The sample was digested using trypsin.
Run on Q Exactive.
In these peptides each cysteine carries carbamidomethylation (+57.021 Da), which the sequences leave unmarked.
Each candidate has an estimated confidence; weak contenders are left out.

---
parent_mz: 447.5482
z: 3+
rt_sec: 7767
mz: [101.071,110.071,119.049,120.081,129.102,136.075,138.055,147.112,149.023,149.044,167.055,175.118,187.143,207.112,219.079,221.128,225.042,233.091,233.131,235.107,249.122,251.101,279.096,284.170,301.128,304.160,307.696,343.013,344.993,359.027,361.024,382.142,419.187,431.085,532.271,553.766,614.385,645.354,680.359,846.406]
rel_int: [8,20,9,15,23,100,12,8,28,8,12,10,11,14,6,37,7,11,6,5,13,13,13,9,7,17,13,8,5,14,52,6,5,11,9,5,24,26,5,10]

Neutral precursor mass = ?
1339.623 Da, from (m/z − 1.00728) × 3.

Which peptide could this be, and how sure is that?
YAM(ox)IGDQVYHK
Match confidence: firm

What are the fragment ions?
101.071 (immonium Q); 110.071 (immonium H); 129.102 (y1-H2O); 136.075 (immonium Y); 147.112 (y1); 207.112 (a2); 235.107 (b2); 284.170 (y2); 382.142 (b3); 553.766 (y9 2+); 846.406 (y7)

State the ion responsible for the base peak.
m/z 136.075 is identified as immonium Y, representing the immonium ion of tyrosine.

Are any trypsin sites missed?
None present.